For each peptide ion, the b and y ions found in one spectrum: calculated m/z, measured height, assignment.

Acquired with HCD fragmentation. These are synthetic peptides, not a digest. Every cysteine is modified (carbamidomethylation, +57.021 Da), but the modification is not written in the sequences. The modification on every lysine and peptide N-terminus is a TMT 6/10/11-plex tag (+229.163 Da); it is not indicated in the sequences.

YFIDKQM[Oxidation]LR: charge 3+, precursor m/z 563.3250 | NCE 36
175.119: 57 = y1
288.203: 13 = y2
393.234: 32 = b1
460.781: 30 = y5++
540.302: 47 = b2
627.368: 93 = b6++
648.371: 10 = y8++
653.386: 17 = b3
700.886: 20 = b7++
757.428: 12 = b8++
768.413: 100 = b4

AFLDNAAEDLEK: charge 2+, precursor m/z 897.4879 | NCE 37
301.207: 78 = b1
376.276: 74 = y1
448.276: 75 = b2
505.318: 28 = y2
561.360: 30 = b3
618.402: 75 = y3
676.387: 100 = b4
733.429: 29 = y4
790.430: 39 = b5
861.467: 35 = b6
862.472: 29 = y5
932.504: 20 = b7
933.509: 33 = y6
1004.546: 17 = y7
1061.547: 15 = b8
1118.589: 40 = y8
1176.573: 53 = b9
1233.616: 20 = y9
1289.657: 13 = b10
1346.700: 14 = y10
1418.700: 13 = b11
1493.769: 12 = y11

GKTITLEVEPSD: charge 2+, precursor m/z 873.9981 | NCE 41
134.045: 4 = y1
221.077: 30 = y2
287.192: 3 = b1
318.130: 40 = y3
536.860: 47 = b6++
601.381: 100 = b7++
644.450: 12 = b2
650.916: 10 = b8++
715.437: 3 = b9++
745.497: 19 = b3
858.581: 18 = b4
959.629: 26 = b5
1072.713: 20 = b6
1201.756: 43 = b7
1300.824: 8 = b8
1429.867: 6 = b9

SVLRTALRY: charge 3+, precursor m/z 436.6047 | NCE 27
182.081: 21 = y1
312.179: 5 = y5++
317.202: 9 = b1
338.182: 7 = y2
343.232: 53 = b4++
390.230: 4 = y6++
393.755: 12 = b5++
416.271: 100 = b2
429.274: 41 = b6++
446.772: 5 = y7++
451.266: 33 = y3
485.816: 57 = b7++
496.306: 14 = y8++
522.303: 56 = y4
529.355: 41 = b3
623.351: 98 = y5

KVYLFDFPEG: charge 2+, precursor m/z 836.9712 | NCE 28
205.082: 1 = y2
302.135: 66 = y3
449.203: 12 = y4
555.360: 9 = b5++
587.428: 3 = b1
612.873: 100 = b6++
686.407: 73 = b7++
734.934: 10 = b8++
799.455: 20 = b9++
849.560: 3 = b3
962.644: 4 = b4
1109.712: 3 = b5
1224.739: 14 = b6
1371.808: 15 = b7

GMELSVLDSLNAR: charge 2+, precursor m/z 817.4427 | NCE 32
175.119: 24 = y1
246.156: 5 = y2
287.192: 10 = b1
360.199: 2 = y3
394.717: 3 = y7++
418.232: 11 = b2
473.283: 2 = y4
547.275: 27 = b3
560.315: 100 = y5
660.359: 18 = b4
675.342: 6 = y6
747.391: 18 = b5
788.426: 11 = y7
846.459: 23 = b6
887.495: 5 = y8
959.543: 11 = b7
974.527: 15 = y9
1074.570: 60 = b8
1087.611: 16 = y10
1161.602: 10 = b9
1216.653: 8 = y11
1274.686: 3 = b10
1347.694: 3 = y12
1388.729: 5 = b11
1459.766: 8 = b12

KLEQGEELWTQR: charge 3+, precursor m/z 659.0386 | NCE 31
175.119: 25 = y1
415.281: 75 = b3++
479.310: 25 = b4++
572.342: 25 = b6++
636.864: 75 = b7++
693.406: 100 = b8++
786.445: 25 = b9++
1018.495: 25 = y8

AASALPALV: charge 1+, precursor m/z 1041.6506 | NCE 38
231.170: 3 = y2
301.207: 17 = b1
372.244: 19 = b2
399.260: 4 = y4
459.276: 62 = b3
530.314: 100 = b4
643.398: 32 = b5
740.450: 2 = b6
811.488: 4 = b7

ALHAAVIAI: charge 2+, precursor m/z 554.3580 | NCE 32
132.102: 1 = y1
203.139: 3 = y2
311.697: 25 = b4++
316.223: 1 = y3
347.216: 100 = b5++
347.716: 23 = y7++
396.750: 76 = b6++
414.291: 1 = b2
453.292: 11 = b7++
488.811: 4 = b8++
551.350: 3 = b3
622.387: 2 = b4
693.424: 6 = b5
694.425: 1 = y7
792.493: 6 = b6

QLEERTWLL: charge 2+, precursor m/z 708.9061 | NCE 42
132.102: 6 = y1
245.186: 19 = y2
358.229: 100 = b1
443.253: 39 = b5++
471.313: 52 = b2
493.777: 14 = b6++
586.817: 18 = b7++
600.355: 80 = b3
643.359: 12 = b8++
688.414: 23 = y5
729.398: 43 = b4
817.457: 36 = y6
946.499: 15 = y7
1059.583: 18 = y8

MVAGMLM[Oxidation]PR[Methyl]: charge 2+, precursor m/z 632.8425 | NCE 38
189.135: 34 = y1
286.187: 27 = y2
361.211: 91 = b1
460.279: 48 = b2
531.316: 27 = b3
588.338: 49 = b4
719.378: 100 = b5
734.369: 6 = y6
805.406: 10 = y7
832.462: 73 = b6
904.474: 8 = y8
979.498: 12 = b7

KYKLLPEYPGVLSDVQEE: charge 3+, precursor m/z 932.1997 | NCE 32
148.060: 25 = y1
277.103: 7 = y2
405.162: 15 = y3
504.230: 2 = y4
554.378: 6 = b3++
587.428: 5 = b1
610.920: 24 = b4++
667.462: 100 = b5++
706.289: 1 = y6
715.989: 3 = b6++
750.491: 2 = b2
780.510: 66 = b7++
862.042: 91 = b8++
910.568: 4 = b9++
939.079: 49 = b10++
988.613: 59 = b11++
1045.155: 20 = b12++
1072.516: 3 = y10
1088.671: 7 = b13++
1107.749: 2 = b3
1146.185: 58 = b14++
1195.719: 10 = b15++
1220.833: 5 = b4
1259.748: 3 = b16++
1333.917: 13 = b5
1560.013: 2 = b7
1723.076: 2 = b8

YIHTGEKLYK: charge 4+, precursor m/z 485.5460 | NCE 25
322.192: 55 = b3++
372.716: 32 = b4++
376.276: 21 = y1
393.234: 6 = b1
401.226: 5 = b5++
429.920: 18 = b7+++
432.936: 8 = y7+++
465.748: 10 = b6++
467.615: 21 = b8+++
478.622: 6 = y8+++
505.344: 19 = y4++
506.318: 44 = b2
516.317: 2 = y9+++
521.969: 8 = b9+++
539.339: 24 = y2
569.865: 15 = y5++
598.376: 89 = y6++
643.377: 23 = b3
644.377: 6 = b7++
648.900: 100 = y7++
652.423: 11 = y3
717.429: 2 = y8++